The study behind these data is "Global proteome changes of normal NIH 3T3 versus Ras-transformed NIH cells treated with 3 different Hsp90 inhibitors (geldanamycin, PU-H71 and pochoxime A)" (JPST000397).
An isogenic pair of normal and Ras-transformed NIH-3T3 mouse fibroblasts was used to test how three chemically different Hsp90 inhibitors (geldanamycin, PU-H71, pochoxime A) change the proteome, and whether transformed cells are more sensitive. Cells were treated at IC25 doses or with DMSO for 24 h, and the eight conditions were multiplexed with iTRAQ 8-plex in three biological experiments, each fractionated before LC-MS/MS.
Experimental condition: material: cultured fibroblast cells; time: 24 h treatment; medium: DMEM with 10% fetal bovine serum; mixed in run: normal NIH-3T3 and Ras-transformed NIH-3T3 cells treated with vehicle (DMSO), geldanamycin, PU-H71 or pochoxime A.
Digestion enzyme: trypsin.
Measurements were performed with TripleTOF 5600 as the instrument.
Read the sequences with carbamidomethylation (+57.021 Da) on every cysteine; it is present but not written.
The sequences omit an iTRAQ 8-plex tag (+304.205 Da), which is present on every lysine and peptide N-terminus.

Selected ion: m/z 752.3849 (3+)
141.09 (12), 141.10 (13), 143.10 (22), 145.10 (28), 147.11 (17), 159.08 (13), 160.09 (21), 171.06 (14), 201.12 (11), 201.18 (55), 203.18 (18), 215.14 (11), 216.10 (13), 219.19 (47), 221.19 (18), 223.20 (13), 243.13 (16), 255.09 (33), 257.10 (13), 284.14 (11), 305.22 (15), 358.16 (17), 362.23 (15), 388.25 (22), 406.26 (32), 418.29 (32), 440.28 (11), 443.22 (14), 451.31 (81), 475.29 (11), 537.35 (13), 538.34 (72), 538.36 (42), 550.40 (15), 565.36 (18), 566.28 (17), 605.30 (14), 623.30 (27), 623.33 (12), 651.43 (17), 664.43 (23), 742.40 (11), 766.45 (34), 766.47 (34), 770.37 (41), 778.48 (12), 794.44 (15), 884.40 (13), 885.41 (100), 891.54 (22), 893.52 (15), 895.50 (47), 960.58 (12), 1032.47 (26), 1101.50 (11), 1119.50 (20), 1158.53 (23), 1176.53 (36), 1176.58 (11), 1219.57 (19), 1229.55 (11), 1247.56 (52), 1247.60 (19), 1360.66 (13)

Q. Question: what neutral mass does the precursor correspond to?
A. Neutral mass: 2254.133 Da; formula: (m/z − 1.00728) × 3.

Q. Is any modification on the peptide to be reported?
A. None.

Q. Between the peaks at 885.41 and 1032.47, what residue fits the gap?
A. That is a gap of 147.06, so it matches phenylalanine (F) (residue mass 147.07).

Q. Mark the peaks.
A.
451.31 y1 +K
538.34 y2 +S
651.43 y3 +I
766.47 y4 +D
895.50 y5 +E
406.26 b1 +T
566.28 b2 +C
623.30 b3 +G
770.37 b4 +F
885.41 b5 +D
1032.47 b6 +F
1119.50 b7 +S
1176.53 b8 +G
1247.56 b9 +A
1360.66 b10 +L
605.30 b3-H2O
1101.50 b7-H2O
1158.53 b8-H2O
1229.55 b9-H2O
201.12 internal IS
215.14 internal LE-CO
216.10 internal SGA
243.13 internal LE
358.16 internal LED

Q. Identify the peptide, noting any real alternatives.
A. TCGFDFSGALEDISK
Confidence in the match: 0.99

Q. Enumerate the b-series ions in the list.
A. b1, b2, b3, b4, b5, b6, b7, b8, b9 and b10.